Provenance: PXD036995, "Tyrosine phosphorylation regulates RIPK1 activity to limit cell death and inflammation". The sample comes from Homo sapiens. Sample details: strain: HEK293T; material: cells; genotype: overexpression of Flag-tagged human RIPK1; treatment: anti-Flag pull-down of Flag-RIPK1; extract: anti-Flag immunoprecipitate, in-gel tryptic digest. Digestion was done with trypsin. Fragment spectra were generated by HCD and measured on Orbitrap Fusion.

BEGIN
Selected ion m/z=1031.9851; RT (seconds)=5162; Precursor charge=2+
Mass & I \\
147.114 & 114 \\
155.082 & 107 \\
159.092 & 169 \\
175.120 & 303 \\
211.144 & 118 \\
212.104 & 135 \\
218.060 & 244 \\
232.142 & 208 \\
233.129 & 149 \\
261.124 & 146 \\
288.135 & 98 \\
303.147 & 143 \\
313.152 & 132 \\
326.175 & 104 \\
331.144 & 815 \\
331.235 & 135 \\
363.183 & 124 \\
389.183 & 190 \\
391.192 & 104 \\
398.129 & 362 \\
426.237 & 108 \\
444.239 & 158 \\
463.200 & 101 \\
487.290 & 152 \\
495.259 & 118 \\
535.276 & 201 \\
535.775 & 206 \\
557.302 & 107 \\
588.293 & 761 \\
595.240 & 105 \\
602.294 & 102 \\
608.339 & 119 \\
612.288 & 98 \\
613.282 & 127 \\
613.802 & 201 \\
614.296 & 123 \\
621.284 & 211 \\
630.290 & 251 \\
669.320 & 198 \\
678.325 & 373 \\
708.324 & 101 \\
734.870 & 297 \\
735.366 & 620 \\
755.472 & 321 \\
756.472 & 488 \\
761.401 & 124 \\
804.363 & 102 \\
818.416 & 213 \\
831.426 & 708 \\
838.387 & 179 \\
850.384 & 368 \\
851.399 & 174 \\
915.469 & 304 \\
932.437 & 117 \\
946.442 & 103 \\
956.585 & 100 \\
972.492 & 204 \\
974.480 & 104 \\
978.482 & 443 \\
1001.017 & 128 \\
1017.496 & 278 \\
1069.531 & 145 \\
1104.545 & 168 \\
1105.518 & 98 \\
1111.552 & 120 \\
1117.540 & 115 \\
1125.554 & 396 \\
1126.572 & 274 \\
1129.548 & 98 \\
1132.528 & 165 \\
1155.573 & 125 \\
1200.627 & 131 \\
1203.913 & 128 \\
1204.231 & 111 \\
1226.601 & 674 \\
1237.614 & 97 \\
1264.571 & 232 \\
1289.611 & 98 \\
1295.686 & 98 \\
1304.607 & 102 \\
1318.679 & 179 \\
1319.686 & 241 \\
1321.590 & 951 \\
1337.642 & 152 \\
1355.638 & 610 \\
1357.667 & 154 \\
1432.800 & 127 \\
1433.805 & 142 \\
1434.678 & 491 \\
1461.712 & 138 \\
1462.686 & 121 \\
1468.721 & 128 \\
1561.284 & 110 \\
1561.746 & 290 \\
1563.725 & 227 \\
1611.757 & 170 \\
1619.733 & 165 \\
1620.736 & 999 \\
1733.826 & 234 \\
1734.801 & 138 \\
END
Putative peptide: TAGTIC[+47.9847]LETFKDFPQMGR [0.90]
Modified residues: trioxidation on C6 | Formula: C88H139N23O30S2 | Theoretical neutral mass: 2061.9500 Da | Precursor error: +2.8 ppm | Matched intensity: 31% | Measured neutral mass: 2061.956 Da | Order not shown by the fragments: T1-I5, P14-Q15
Fragment annotation: 175.120 -> y1+, 232.142 -> y2+, 363.183 -> y3+, 588.293 -> y5+, 735.366 -> y6+, 850.384 -> y7+, 978.482 -> y8+, 1125.554 -> y9+, 1226.601 -> y10+, 613.802 -> y10++, 1355.638 -> y11+, 678.325 -> y11++, 1468.721 -> y12+, 734.870 -> y12++, 1619.733 -> y13+, 444.239 -> b5+, 595.240 -> b6+, 708.324 -> b7+, 1337.642 -> y11-H2O+, 669.320 -> y11-H2O++, 155.082 -> b2-H2O+, 212.104 -> b3-H2O+, 313.152 -> b4-H2O+, 426.237 -> b5-H2O+